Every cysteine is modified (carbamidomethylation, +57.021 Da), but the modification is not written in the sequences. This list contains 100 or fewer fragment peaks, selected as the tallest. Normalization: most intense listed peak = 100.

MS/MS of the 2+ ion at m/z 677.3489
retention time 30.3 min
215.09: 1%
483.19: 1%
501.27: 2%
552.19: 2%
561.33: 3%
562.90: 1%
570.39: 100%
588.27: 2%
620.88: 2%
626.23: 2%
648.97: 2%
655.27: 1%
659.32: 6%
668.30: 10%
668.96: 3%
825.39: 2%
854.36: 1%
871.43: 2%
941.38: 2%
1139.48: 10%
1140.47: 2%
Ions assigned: 215.09 b2, 561.33 y11-H2O 2+, 570.39 y11 2+, 668.30 prec-H2O 2+, 1139.48 y11, 1140.47 y11 isotope
Proposed peptides: {"LTPTSDISTGSFK": "90%"}
PTMs: none; Elemental formula: C59H96N14O22; Precursor error: +0.7 ppm; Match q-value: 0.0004; Termini: one end was not made by the enzyme

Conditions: Fragmentation was carried out by CID, with Orbitrap Fusion ETD as the instrument. Low-resolution MS/MS; allow 0.5 m/z on fragment masses. Material: synthetic peptides.